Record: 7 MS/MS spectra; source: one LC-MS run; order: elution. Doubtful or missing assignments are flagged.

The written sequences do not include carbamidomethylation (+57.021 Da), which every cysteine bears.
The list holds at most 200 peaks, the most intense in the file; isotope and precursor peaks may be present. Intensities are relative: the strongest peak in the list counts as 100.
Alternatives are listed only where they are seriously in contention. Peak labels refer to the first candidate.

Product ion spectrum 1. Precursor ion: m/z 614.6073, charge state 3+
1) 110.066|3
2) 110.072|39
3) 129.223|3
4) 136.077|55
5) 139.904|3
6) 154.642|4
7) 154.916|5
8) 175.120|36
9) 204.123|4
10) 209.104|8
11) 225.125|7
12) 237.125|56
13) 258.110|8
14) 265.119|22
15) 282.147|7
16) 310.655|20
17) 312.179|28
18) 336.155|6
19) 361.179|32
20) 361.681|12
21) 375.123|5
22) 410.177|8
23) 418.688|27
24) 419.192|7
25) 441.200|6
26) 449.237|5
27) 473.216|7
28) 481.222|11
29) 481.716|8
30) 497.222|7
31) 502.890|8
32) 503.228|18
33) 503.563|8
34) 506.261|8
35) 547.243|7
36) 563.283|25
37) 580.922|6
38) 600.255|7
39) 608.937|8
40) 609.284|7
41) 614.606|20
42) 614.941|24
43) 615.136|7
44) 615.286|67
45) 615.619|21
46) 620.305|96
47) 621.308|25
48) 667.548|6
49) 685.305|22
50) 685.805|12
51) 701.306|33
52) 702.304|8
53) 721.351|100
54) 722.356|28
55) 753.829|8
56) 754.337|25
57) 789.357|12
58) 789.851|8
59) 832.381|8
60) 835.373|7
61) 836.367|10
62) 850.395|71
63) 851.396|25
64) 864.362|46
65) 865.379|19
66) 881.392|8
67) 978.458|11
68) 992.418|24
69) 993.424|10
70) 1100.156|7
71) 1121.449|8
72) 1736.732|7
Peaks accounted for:
175.120	y1
312.179	y2
449.237	y3
225.125	y3²⁺
506.261	y4
563.283	y5
282.147	y5²⁺
620.305	y6
310.655	y6²⁺
721.351	y7
361.179	y7²⁺
850.395	y8
978.458	y9
685.305	y13²⁺
753.829	y14²⁺
502.890	y14³⁺
789.357	y15²⁺
580.922	y16³⁺
265.119	b2
336.155	b3
473.216	b4
701.306	b7
864.362	b8
992.418	b9
832.381	y8-H2O
481.222	y9-NH3²⁺
237.125	a2
836.367	a8
608.937	precursor-NH3³⁺
614.606	precursor³⁺
209.104	AH internal
258.110	QE internal
110.072	imm H
136.077	imm Y
361.681	y7²⁺ 13C
614.941	precursor³⁺ 13C
621.308	y6 13C
685.805	y13²⁺ 13C
702.304	b7 13C
722.356	y7 13C
851.396	y8 13C
993.424	b9 13C
ID: TYAHGNGYQETGGGHHR
Match probability: 0.90

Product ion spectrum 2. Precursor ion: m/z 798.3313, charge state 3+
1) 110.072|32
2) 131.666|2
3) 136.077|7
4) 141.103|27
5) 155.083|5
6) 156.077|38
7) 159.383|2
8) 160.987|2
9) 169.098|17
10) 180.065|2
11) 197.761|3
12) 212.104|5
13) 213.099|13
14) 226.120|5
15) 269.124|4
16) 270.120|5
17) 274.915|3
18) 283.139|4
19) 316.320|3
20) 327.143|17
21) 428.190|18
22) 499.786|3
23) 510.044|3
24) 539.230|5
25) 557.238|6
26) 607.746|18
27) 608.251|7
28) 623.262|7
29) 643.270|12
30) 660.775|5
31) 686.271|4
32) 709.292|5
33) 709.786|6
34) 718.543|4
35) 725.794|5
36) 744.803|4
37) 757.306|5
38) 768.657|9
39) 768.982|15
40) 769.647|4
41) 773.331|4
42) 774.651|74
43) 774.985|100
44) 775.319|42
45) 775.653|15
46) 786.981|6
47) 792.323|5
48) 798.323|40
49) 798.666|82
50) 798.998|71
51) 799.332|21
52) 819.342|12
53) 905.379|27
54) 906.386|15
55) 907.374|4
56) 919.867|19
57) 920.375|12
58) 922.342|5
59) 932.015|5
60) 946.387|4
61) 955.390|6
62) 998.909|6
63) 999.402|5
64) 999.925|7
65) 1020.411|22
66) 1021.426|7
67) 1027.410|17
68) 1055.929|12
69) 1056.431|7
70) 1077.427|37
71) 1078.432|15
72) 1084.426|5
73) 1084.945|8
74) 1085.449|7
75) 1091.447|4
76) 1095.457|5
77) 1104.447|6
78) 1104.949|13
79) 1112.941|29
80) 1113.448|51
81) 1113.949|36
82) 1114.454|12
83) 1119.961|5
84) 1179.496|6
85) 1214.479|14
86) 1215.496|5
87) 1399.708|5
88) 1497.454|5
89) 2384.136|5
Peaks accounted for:
156.077	y1
213.099	y2
270.120	y3
327.143	y4
428.190	y5
557.238	y6
905.379	y9
1020.411	y10
1077.427	y11
1214.479	y12
607.746	y12²⁺
643.270	y13²⁺
919.867	y18²⁺
955.390	y19²⁺
998.909	y20²⁺
1027.410	y21²⁺
1055.929	y22²⁺
1084.426	y23²⁺
1112.941	y24²⁺
774.651	y25³⁺
169.098	b2
226.120	b3
283.139	b4
757.306	b10
1179.496	b14
744.803	b17²⁺
773.331	b18²⁺
539.230	y6-H2O
946.387	y19-H2O²⁺
1104.447	y24-NH3²⁺
141.103	a2
792.323	precursor-H2O³⁺
155.083	PG internal
212.104	PGG internal
269.124	PGGG internal
110.072	imm H
136.077	imm Y
608.251	y12²⁺ 13C
774.985	y25³⁺ 13C
775.319	y25³⁺ 13C2
775.653	y25³⁺ 13C3
906.386	y9 13C
920.375	y18²⁺ 13C
1056.431	y22²⁺ 13C
1078.432	y11 13C
1104.949	y24-NH3²⁺ 13C
1113.448	y24²⁺ 13C
1113.949	y24²⁺ 13C2
1114.454	y24²⁺ 13C3
ID: APGGGGSASDSTYAHGN[Deamidated]GYQETGGGH
Match probability: 0.99

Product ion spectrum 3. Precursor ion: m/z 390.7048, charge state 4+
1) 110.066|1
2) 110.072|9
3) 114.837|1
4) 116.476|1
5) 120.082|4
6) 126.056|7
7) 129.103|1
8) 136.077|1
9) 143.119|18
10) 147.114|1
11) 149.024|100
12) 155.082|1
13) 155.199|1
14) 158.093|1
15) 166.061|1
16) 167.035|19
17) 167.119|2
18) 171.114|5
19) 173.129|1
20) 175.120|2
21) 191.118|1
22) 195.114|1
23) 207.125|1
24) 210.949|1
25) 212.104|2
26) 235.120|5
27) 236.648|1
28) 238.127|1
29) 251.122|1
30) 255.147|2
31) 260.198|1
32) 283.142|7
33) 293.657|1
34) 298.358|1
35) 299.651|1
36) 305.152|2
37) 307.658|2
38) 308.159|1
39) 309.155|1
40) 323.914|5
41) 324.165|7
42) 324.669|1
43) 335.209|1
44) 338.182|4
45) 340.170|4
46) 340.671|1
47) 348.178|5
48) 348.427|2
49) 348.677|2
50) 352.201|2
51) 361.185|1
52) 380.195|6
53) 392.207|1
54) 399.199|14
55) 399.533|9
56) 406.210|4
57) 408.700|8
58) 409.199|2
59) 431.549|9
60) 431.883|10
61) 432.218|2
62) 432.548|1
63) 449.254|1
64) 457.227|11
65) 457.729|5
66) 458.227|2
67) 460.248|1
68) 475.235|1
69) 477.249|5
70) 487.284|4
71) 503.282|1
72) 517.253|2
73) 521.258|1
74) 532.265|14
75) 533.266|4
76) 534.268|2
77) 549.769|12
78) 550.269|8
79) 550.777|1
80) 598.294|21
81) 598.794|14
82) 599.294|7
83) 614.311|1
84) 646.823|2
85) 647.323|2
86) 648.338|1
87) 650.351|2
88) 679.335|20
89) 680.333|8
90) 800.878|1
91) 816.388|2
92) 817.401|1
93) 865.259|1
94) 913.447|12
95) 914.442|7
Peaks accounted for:
175.120	y1
338.182	y2
238.127	y3²⁺
532.265	y4
679.335	y5
340.170	y5²⁺
816.388	y6
408.700	y6²⁺
913.447	y7
457.227	y7²⁺
305.152	y7³⁺
521.258	y9²⁺
549.769	y10²⁺
598.294	y11²⁺
399.199	y11³⁺
646.823	y12²⁺
431.549	y12³⁺
323.914	y12⁴⁺
348.178	y13⁴⁺
171.114	b2
158.093	y1-NH3
143.119	a2
155.082	PG internal
167.119	PP-CO internal
195.114	PP internal
207.125	PH-CO internal
212.104	PGG internal
235.120	PH internal
283.142	PGGA internal
309.155	PPGG internal
380.195	PPGGA internal
406.210	PPPGG internal
477.249	PPPGGA internal
517.253	PGGAPH internal
110.072	imm H
120.082	imm F
136.077	imm Y
324.165	y12⁴⁺ 13C
340.671	y5²⁺ 13C
348.427	y13⁴⁺ 13C
348.677	y13⁴⁺ 13C2
399.533	y11³⁺ 13C
409.199	y6²⁺ 13C
431.883	y12³⁺ 13C
432.218	y12³⁺ 13C2
457.729	y7²⁺ 13C
458.227	y7²⁺ 13C2
533.266	y4 13C
534.268	y4 13C2
550.269	y10²⁺ 13C
598.794	y11²⁺ 13C
599.294	y11²⁺ 13C2
647.323	y12²⁺ 13C
680.333	y5 13C
ID: AVPPPGGAPHFGHYR
Match probability: 0.99

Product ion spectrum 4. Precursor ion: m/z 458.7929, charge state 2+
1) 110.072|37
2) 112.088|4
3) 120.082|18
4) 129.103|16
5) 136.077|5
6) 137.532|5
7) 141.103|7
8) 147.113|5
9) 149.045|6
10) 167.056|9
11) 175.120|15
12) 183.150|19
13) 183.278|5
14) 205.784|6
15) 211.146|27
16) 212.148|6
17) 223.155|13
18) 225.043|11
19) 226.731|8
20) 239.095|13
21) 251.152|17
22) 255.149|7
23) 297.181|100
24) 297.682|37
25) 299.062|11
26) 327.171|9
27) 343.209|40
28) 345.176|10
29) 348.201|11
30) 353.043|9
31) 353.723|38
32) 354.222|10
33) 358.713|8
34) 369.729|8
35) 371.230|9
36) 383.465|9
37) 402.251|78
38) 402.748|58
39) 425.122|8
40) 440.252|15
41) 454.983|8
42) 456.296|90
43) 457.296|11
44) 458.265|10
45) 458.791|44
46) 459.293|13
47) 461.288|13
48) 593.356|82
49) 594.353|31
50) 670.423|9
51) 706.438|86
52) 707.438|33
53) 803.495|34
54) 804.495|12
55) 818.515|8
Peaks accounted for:
175.120	y1
343.209	y3
456.296	y4
593.356	y5
297.181	y5²⁺
706.438	y6
353.723	y6²⁺
803.495	y7
402.251	y7²⁺
211.146	b2
461.288	b4
255.149	y2-NH3
183.150	a2
458.791	precursor²⁺
223.155	LH-CO internal
251.152	LH internal
110.072	imm H
112.088	imm R-NH3
212.148	b2 13C
297.682	y5²⁺ 13C
354.222	y6²⁺ 13C
457.296	y4 13C
459.293	precursor²⁺ 13C
707.438	y6 13C
804.495	y7 13C
ID: LPLHIAPR
Match probability: 0.99

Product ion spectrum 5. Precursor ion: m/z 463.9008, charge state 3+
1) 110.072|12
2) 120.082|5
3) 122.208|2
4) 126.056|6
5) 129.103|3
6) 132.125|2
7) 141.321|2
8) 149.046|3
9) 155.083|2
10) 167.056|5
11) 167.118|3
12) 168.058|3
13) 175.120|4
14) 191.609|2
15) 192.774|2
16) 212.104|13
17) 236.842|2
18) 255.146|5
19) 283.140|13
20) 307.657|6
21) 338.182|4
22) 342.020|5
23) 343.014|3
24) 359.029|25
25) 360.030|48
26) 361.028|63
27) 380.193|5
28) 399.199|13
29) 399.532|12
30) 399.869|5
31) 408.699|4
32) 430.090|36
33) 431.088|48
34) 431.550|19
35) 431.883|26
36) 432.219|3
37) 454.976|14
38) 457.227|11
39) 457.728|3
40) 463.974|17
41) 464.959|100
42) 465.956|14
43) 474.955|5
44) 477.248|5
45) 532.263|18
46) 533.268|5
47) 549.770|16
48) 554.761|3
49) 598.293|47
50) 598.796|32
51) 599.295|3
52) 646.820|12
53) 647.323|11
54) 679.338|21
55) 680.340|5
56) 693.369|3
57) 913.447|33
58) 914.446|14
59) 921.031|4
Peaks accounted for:
175.120	y1
338.182	y2
532.263	y4
679.338	y5
408.699	y6²⁺
913.447	y7
457.227	y7²⁺
549.770	y10²⁺
598.293	y11²⁺
399.199	y11³⁺
646.820	y12²⁺
431.550	y12³⁺
477.248	b6
167.118	a2
212.104	PGG internal
283.140	PGGA internal
380.193	PPGGA internal
110.072	imm H
120.082	imm F
399.532	y11³⁺ 13C
399.869	y11³⁺ 13C2
431.883	y12³⁺ 13C
432.219	y12³⁺ 13C2
457.728	y7²⁺ 13C
533.268	y4 13C
598.796	y11²⁺ 13C
599.295	y11²⁺ 13C2
647.323	y12²⁺ 13C
680.340	y5 13C
914.446	y7 13C
ID: PPPGGAPHFGHYR
Match probability: 0.99

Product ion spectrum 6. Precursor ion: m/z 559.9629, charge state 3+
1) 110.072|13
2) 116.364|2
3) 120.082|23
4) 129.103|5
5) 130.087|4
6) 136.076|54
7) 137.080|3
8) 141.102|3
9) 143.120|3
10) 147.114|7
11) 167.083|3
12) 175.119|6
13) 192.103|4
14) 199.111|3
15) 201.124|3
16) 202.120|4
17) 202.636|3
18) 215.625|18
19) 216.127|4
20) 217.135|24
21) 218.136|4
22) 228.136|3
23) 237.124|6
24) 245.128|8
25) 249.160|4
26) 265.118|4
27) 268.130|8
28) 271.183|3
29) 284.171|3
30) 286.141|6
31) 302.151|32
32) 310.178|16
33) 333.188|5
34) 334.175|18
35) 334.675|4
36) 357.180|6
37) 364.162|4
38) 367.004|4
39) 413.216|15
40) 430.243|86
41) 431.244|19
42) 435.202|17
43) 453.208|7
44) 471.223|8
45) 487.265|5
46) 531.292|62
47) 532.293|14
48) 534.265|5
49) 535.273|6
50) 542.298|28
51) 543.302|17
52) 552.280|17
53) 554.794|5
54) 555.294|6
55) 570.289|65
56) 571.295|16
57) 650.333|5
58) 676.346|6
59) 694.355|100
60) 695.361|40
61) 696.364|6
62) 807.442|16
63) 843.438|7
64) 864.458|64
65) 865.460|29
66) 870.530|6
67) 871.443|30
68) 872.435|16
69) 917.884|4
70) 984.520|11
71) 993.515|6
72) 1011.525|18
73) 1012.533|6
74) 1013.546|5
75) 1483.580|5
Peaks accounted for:
175.119	y1
333.188	y3
430.243	y4
215.625	y4²⁺
531.292	y5
694.355	y6
807.442	y7
864.458	y8
1011.525	y9
554.794	y10²⁺
286.141	b3
357.180	b4
471.223	b6
570.289	b7
871.443	b10
984.520	b11
245.128	y2-NH3
413.216	y4-NH3
676.346	y6-H2O
993.515	y9-H2O
167.083	b2-H2O
268.130	b3-H2O
453.208	b6-H2O
552.280	b7-H2O
542.298	a7
843.438	a10
237.124	YT-CO internal
265.118	YT internal
302.151	PFG internal
334.175	GLY internal
120.082	imm F
136.076	imm Y
137.080	imm Y 13C
216.127	y4²⁺ 13C
431.244	y4 13C
532.293	y5 13C
543.302	a7 13C
555.294	y10²⁺ 13C
571.295	b7 13C
695.361	y6 13C
696.364	y6 13C2
865.460	y8 13C
1012.533	y9 13C
ID: PSTAGGVPFGLYTPASR
Match probability: 0.99

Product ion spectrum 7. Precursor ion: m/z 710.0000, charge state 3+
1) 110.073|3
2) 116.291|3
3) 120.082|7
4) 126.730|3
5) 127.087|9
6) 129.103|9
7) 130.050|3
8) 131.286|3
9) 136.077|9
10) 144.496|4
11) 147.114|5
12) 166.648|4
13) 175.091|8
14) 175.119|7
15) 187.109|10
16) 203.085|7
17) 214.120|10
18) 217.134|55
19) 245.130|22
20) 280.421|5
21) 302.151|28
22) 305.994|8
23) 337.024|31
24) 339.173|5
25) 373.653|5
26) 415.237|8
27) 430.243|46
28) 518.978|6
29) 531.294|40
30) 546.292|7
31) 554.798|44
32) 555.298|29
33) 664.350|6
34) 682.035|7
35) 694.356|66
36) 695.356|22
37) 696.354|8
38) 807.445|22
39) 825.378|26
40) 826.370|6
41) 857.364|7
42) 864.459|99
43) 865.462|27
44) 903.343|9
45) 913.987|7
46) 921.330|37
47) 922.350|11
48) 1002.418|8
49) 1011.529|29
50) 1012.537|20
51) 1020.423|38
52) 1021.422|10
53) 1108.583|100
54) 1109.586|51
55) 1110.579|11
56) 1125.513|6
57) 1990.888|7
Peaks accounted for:
175.119	y1
430.243	y4
531.294	y5
694.356	y6
807.445	y7
864.459	y8
1011.529	y9
1108.583	y10
554.798	y10²⁺
921.330	b10
1020.423	b11
245.130	y2-NH3
339.173	y6-NH3²⁺
546.292	y10-NH3²⁺
903.343	b10-H2O
1002.418	b11-H2O
214.120	GGV internal
302.151	PFG internal
415.237	PFGL internal
120.082	imm F
136.077	imm Y
555.298	y10²⁺ 13C
695.356	y6 13C
696.354	y6 13C2
865.462	y8 13C
1012.537	y9 13C
1021.422	b11 13C
1109.586	y10 13C
ID: MGM[Oxidation]DPSTAGGVPFGLYTPASR
Match probability: 0.50
Also possible: M[Oxidation]GMDPSTAGGVPFGLYTPASR (0.35)

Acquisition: The sample was sourced from Homo sapiens. Peptides were fragmented with HCD.